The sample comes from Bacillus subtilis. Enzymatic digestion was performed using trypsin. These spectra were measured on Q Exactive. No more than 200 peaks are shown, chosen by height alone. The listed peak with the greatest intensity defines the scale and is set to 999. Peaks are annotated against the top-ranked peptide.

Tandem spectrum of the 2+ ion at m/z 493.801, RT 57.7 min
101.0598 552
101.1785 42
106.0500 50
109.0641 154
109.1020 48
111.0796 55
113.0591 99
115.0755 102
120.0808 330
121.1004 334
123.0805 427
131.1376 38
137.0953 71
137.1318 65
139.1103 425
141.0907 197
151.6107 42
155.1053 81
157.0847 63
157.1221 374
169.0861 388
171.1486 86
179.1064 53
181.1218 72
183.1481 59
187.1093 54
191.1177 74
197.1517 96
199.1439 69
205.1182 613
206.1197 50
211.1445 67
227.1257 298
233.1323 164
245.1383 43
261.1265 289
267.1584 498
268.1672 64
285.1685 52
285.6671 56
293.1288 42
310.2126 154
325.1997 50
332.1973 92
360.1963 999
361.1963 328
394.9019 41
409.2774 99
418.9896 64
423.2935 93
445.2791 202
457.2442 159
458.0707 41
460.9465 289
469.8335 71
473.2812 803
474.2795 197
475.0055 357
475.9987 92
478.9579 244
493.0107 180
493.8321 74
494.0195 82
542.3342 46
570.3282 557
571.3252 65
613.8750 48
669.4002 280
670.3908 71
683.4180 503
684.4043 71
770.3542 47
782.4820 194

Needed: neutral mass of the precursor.
Take the m/z, subtract 1.00728, multiply what remains by 2, and you get 985.587 Da.

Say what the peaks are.
mz,ion
106.0500,y(1) +S
205.1182,y(2) +V
261.1265,b(2) +M(+15.99)I
360.1963,b(3) +V
473.2812,b(4) +I
570.3282,b(5) +P
683.4180,b(6) +I
782.4820,b(7) +V
187.1093,y(2)-H2O
233.1323,a(2)
332.1973,a(3)
542.3342,a(5)
310.2126,internal VIP
423.2935,internal IVIP
206.1197,y(2) isotope
361.1963,b(3) isotope

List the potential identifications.
1. M(+15.99)IVIPIVVS: very high, 99%

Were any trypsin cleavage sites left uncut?
No site was missed.

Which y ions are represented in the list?
y1 and y2.

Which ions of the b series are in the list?
b2, b3, b4, b5, b6 and b7.

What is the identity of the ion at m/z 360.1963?
The ion at m/z 360.1963 is b(3), corresponding to the first 3 residues (MIV), charge 1+.